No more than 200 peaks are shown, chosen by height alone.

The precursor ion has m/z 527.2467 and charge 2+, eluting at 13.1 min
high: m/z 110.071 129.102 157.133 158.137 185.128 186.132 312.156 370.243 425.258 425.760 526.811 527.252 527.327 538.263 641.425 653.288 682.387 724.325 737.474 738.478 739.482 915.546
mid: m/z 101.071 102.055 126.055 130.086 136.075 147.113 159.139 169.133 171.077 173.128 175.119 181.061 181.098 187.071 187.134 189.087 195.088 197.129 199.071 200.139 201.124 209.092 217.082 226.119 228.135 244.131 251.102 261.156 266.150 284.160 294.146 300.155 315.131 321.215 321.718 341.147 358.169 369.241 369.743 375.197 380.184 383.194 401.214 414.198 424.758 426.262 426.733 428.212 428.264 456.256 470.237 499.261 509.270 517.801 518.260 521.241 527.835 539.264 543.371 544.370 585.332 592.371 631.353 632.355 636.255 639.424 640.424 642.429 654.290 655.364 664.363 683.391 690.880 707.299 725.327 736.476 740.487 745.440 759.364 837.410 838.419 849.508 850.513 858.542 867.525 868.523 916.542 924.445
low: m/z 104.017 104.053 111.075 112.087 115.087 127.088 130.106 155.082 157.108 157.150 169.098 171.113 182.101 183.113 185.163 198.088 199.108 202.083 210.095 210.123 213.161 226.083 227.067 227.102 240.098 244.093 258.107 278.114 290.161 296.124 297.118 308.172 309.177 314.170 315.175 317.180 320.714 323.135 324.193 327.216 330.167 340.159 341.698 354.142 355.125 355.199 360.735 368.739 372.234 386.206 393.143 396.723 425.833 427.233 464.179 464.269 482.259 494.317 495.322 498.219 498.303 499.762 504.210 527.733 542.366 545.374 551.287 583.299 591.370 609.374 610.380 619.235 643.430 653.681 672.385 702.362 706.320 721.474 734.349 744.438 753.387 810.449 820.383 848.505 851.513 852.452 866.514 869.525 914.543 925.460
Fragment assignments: [(147.113, "y1"), (261.156, "y2"), (375.197, "y3"), (538.263, "y4"), (653.288, "y5"), (724.325, "y6"), (837.410, "y7"), (924.445, "y8"), (217.082, "b2"), (330.167, "b3"), (129.102, "y1-H2O"), (130.086, "y1-NH3"), (244.131, "y2-NH3"), (358.169, "y3-NH3"), (706.320, "y6-H2O"), (707.299, "y6-NH3"), (820.383, "y7-NH3"), (199.071, "b2-H2O"), (312.156, "b3-H2O"), (383.194, "b4-H2O"), (498.219, "b5-H2O"), (102.055, "a1"), (189.087, "a2"), (300.155, "int LAD"), (393.143, "int DYN"), (464.179, "int ADYN"), (136.075, "immonium Y"), (130.106, "y1-H2O+i"), (539.264, "y4+i"), (654.290, "y5+i"), (725.327, "y6+i"), (838.419, "y7+i")]
Match: ESLADYNNK 0.99
Modified residues: none
Formula: C44H68N12O18
Theoretical neutral mass: 1052.4775 Da
Mass error: +1.3 ppm
Matched intensity: 24%
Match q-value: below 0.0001
Protein match: Cardiolipin synthase (Amuc_2033, B2UP72)
Protein positions: 458-466
Precursor neutral mass: 1052.479 Da
Residues the ladder does not order: none
Likely also present: HGLIQSAVAR, charge 2, m/z 526.30; its peaks: y1 175.119, b2 195.088, b3 308.172, y6 631.353, y7 744.438, y9 914.543

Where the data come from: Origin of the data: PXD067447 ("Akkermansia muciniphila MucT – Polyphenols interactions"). The biological source of the sample is Akkermansia muciniphila ATCC BAA-835. Recorded for this sample: strain: MucT (ATCC BAA-835); material: cells; medium: basal medium; treatment: vehicle control; time: 12 h. The digesting enzyme was trypsin. Setup: Orbitrap Exploris 480, HCD.